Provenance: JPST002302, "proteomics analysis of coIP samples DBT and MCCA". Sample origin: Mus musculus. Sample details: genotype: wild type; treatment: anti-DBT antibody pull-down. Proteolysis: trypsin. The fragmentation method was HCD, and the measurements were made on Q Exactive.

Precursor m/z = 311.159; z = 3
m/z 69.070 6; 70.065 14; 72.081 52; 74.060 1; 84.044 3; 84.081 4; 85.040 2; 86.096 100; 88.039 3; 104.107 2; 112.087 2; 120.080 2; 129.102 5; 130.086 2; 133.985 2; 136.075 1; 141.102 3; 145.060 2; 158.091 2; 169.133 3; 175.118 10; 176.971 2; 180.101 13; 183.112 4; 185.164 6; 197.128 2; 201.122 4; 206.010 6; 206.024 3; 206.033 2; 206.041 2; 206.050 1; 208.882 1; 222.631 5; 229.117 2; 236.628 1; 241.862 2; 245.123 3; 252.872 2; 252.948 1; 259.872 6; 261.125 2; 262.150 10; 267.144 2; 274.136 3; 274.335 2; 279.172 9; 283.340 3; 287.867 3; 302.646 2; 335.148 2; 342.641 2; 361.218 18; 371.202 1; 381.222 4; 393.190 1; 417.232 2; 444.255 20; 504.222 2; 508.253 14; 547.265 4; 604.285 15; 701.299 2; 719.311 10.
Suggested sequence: VIDGAT(-18.01)MSR
P(correct): 0.85
Next best: none
Mods: dehydration on T6; Chemical formula: C38H66N12O13S; Calculated mass: 930.4593 Da; Bond coverage: 6 of 8; From protein: Lipoamide acyltransferase component of branched-chain alpha-keto acid dehydrogenase complex, mitochondrial (Dbt, P53395); Taxon: Mus musculus; Measured neutral mass: 930.455 Da; Residues whose order the peaks leave open: V1-I2, A5-T6
Peak identities: 72.08 V immonium, 86.10 L/I immonium, 88.04 D immonium, 112.09 R-NH3 immonium, 158.09 y1-NH3, 175.12 y1, 185.16 a2, 201.12 int(ID-CO), 229.12 int(ID), 245.12 y2-NH3, 262.15 y2, 274.14 y5²⁺, 302.65 y6²⁺, 393.19 y3, 547.27 y5, 604.29 y6, 701.30 y7-H2O, 719.31 y7